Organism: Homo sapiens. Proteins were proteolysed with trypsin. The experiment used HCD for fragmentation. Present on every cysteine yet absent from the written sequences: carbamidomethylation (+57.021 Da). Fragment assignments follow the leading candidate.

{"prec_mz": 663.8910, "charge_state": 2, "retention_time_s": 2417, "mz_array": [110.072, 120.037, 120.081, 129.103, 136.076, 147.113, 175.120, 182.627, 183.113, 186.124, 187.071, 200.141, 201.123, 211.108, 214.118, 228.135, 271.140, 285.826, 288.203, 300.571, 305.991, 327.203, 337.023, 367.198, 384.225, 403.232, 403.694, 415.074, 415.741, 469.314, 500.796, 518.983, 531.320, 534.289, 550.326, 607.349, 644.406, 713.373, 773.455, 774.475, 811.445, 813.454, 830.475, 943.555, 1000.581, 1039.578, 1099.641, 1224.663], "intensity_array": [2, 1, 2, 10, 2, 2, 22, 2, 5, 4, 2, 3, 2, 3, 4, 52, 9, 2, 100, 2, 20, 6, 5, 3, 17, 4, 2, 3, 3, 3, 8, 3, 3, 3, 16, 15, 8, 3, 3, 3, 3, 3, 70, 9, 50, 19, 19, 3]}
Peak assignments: 175.12 y1 +R, 288.20 y2 +I, 403.23 y3 +D, 531.32 y4 +K, 644.41 y5 +I, 773.46 y6 +E, 830.48 y7 +G, 415.74 y7^2+, 943.56 y8 +I, 1000.58 y9 +G, 500.80 y9^2+, 1099.64 y10 +V, 550.33 y10^2+, 607.35 y11^2+ +N, 228.14 b2 +IN, 327.20 b3 +V, 384.23 b4 +G, 1039.58 b10, 813.45 y7-NH3, 211.11 b2-NH3, 367.20 b4-NH3, 200.14 a2, 186.12 internal NV-CO, 187.07 internal GE, 214.12 internal NV, 271.14 internal NVG
Possible peptides: {"INVGIGEIKDIR": "99%"}
Chemical formula: C58H103N17O18
Monoisotopic mass: 1325.7667 Da
Backbone bonds with an ion: 11 of 11
Protein: Protein wntless homolog (WLS, Q5T9L3)
Taxon: Homo sapiens
Order not shown by the fragments: none